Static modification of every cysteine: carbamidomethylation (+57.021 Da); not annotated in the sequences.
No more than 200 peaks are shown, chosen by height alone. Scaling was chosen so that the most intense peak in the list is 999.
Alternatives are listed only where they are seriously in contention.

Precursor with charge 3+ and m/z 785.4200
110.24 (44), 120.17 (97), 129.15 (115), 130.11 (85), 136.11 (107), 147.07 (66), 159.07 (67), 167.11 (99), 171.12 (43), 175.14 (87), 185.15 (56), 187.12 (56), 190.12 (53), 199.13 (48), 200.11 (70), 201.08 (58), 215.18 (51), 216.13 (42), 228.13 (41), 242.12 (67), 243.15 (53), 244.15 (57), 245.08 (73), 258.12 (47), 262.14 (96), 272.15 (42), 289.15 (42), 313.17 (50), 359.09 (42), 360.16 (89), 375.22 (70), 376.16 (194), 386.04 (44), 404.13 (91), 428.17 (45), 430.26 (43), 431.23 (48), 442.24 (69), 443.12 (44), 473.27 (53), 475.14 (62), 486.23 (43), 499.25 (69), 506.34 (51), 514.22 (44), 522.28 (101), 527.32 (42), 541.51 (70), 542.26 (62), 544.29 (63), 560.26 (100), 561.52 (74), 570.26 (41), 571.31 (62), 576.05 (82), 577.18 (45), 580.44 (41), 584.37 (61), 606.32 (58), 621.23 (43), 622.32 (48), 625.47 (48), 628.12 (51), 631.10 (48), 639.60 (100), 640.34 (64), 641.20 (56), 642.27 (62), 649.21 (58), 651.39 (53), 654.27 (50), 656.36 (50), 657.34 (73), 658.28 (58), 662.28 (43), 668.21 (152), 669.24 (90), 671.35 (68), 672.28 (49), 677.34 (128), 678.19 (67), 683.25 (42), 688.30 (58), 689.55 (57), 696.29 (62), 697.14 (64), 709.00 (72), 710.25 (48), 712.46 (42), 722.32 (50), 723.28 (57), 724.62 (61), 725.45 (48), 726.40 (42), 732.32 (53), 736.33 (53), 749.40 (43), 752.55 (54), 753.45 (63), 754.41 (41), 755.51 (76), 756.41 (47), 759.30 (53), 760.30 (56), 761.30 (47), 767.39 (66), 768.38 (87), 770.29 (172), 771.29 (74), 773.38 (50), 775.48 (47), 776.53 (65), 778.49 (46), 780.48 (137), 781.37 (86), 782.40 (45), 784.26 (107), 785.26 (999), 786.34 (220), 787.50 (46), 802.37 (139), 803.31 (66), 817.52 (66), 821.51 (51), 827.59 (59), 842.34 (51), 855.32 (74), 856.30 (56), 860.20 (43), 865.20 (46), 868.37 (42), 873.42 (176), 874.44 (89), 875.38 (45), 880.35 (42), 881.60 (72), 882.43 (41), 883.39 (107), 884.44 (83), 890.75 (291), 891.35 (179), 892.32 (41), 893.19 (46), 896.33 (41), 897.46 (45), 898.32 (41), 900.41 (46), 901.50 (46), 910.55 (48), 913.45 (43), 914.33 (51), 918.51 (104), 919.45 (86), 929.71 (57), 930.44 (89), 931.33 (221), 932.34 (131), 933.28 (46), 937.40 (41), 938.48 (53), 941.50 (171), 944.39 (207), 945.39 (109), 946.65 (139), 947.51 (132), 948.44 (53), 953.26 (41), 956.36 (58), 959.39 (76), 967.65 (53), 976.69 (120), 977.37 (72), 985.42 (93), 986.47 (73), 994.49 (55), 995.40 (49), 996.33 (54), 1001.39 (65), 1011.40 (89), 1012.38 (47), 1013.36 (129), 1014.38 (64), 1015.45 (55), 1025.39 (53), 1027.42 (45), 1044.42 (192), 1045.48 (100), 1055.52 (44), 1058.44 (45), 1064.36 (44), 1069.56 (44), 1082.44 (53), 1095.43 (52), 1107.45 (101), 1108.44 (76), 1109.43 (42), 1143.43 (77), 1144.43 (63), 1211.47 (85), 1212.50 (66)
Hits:
1. ARETIAQLQAEVLENQSIANR (99%)
Modifications: none; Elemental formula: C98H168N32O35; Precursor mass error: +1.4 ppm; Bond coverage: 16 of 20; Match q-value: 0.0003; Protein match: Uncharacterized protein (A0A913WWD4); Location: 284-304; Protein's organism: Exaiptasia diaphana; Precursor neutral mass: 2353.238 Da
What each peak is:
289.15  y2 +NR
360.16  y3 +A
473.27  y4 +I
560.26  y5 +S
688.30  y6 +Q
802.37  y7 +N
931.33  y8 +E
1044.42  y9 +L
1143.43  y10 +V
736.33  y13^2 +QAE
228.13  b2 +AR
571.31  b5 +ETI
642.27  b6 +A
770.29  b7 +Q
883.39  b8 +L
1011.40  b9 +Q
1082.44  b10 +A
1211.47  b11 +E
606.32  b11^2
712.46  b13^2 +VL
941.50  b17^2
771.29  b7+i
803.31  y7+i
932.34  y8+i
1012.38  b9+i
1045.48  y9+i
1144.43  y10+i
1212.50  b11+i

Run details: The sample was prepared from Exaiptasia diaphana. The protein sample was treated with trypsin for digestion. The spectra come from Orbitrap Fusion Lumos, and fragmentation was by HCD. The fragment scans are low resolution (about ±0.5 m/z).